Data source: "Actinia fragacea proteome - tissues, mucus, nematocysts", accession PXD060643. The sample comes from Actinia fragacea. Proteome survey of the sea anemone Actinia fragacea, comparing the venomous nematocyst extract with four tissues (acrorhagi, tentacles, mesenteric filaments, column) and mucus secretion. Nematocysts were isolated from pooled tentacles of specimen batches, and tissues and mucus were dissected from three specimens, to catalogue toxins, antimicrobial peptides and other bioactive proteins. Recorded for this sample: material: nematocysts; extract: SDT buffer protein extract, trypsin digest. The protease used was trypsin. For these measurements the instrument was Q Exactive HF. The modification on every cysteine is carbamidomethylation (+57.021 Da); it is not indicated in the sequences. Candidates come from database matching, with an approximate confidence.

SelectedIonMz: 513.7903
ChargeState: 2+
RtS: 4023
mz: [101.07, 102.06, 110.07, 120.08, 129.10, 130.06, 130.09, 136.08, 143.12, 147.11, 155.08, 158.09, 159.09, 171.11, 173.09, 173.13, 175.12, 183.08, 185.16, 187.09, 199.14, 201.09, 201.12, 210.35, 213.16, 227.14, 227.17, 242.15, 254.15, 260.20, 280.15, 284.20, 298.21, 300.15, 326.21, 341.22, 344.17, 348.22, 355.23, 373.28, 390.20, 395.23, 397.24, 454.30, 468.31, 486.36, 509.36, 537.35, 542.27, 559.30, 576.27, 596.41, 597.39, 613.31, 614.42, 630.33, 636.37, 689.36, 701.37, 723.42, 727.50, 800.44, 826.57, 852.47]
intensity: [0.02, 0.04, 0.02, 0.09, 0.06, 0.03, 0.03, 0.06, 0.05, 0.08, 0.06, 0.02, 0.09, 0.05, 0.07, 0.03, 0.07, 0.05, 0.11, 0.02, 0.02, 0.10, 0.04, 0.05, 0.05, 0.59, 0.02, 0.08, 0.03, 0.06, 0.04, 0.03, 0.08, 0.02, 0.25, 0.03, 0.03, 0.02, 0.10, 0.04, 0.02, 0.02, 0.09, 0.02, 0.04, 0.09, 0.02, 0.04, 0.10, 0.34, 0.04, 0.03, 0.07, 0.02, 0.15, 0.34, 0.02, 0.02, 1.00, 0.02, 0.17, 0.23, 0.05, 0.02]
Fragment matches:
  143.12 internal VA-CO
  158.09 y1-NH3
  159.09 imm W
  171.11 internal VA
  175.12 y1
  185.16 internal LV-CO
  199.14 a2
  213.16 internal LV
  227.14 b2
  242.15 internal VAA
  280.15 y4 2+
  284.20 internal LVA
  298.21 a3
  326.21 b3
  344.17 y2-NH3
  355.23 internal LVAA
  397.24 b4
  542.27 y4-NH3
  559.30 y4
  613.31 y5-NH3
  630.33 y5
  701.37 y6
  800.44 y7
  852.47 b8
Sequence: [Acetyl]-ALVAAPTWR, probability 99%
Mods: acetylation on the N-terminus | Elemental formula: C48H75N13O12 | Precursor error: +0.2 ppm | Explained intensity: 67% | Bond coverage: 5 of 8 | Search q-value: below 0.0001 | Precursor neutral mass: 1025.566 Da | Order not fixed by the main ion series: A1-L2, P6-W8
Another precursor seems to contribute: EAVIQLLLK, 2+, precursor 513.83. Ions: y1 147.11, b2 201.09, y2 260.20, b3 300.15, y3 373.28, y4 486.36, y5 614.42, y6 727.50, y7 826.57